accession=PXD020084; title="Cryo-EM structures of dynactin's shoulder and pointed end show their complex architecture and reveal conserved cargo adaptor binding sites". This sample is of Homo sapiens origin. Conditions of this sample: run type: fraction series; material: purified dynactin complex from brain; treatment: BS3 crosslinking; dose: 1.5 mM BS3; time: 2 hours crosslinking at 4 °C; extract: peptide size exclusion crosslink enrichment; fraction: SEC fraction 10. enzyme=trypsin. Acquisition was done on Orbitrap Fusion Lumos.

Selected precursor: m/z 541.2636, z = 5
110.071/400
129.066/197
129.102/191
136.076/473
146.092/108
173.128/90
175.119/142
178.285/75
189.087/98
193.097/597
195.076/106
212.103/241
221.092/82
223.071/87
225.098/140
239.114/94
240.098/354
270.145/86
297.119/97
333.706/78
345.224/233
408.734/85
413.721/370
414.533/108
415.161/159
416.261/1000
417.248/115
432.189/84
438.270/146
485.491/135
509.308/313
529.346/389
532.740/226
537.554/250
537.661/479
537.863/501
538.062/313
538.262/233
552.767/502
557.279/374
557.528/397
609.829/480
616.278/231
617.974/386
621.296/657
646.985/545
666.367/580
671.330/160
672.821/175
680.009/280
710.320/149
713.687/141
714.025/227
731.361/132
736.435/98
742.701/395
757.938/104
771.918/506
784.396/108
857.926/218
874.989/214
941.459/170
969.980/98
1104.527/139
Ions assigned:
mz,ion
416.26,y4
621.30,y10^2+
193.10,int GY-28
646.99,y16^3+
552.77,y9^2+
537.86,precursor-17^5+
537.66,precursor-18^5+
136.08,Imm-Y
110.07,Imm-H
742.70,y19^3+
529.35,y5
617.97,y15^3+
413.72,y7^2+
240.10,b2-17
538.06,precursor-17^5+ iso1
680.01,y17^3+
538.26,precursor-17^5+ iso2
345.22,y3
616.28,b11-18^2+
714.03,y18^3+ iso1
857.93,y14^2+
672.82,b12-18^2+
941.46,y8
175.12,y1
713.69,y18^3+
225.10,int SH
1104.53,y9
731.36,b13^2+
414.53,y10^3+
784.40,y13^2+
189.09,int ST
969.98,y16^2+
297.12,b3-17
239.11,b2-18
221.09,int GY
333.71,y6^2+
ID: QQGYSTVSHFNIVHYDC[Carbamidomethyl]HLAAVR (99%)
Mass error: -0.1 ppm
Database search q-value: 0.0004
Measured neutral mass: 2701.282 Da
Stretches of unproven order: Q1-Y4, N11-V13, A21-V22